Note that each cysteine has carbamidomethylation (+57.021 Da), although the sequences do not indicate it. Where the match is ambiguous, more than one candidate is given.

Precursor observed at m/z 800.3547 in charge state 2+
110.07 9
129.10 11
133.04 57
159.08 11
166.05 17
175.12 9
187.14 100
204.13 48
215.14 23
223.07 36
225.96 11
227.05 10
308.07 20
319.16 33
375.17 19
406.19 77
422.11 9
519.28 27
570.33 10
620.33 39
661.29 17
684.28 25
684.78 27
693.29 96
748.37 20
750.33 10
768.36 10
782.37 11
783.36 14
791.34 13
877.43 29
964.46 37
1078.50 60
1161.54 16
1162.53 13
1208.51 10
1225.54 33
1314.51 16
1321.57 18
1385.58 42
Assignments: y2 +GK 204.13, y3 +D 319.16, y4 +S 406.19, y5 +L 519.28, y6 +T 620.33, y8 +EQ 877.43, y9 +S 964.46, y10 +N 1078.50, y11 +M[Oxidation] 1225.54, y12 +C 1385.58, y12(2+) 693.29, b2 +TL 215.14, b3 +C 375.17, y1-H2O 129.10, y11-CH4SO 1161.54, y11-NH3 1208.51, y12-CH4SO 1321.57, y12-CH4SO(2+) 661.29, y12-H2O(2+) 684.28, y12-NH3(2+) 684.78, a2 187.14, precursor-CH4SO(2+) 768.36, precursor-H2O(2+) 791.34, internal-CM[Oxidation] 308.07, internal-CM[Oxidation]N 422.11, Imm-C(cam) 133.04
Interpretation: TLCM[Oxidation]NSEQTLSDGK
How sure: 0.99
Next best: none
PTMs: oxidation on M4; Chemical formula: C62H106N18O27S2; Monoisotopic mass: 1598.6916 Da; Precursor mass error: +2.0 ppm; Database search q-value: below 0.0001; Neutral mass: 1598.695 Da

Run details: This sample is of Scophthalmus maximus origin. Sample details: material: liver lipid droplets; time: 48 hours post-injection; treatment: PBS injection (control). The protease used was trypsin. Peptides were fragmented with HCD and the spectra were recorded on Q Exactive HF.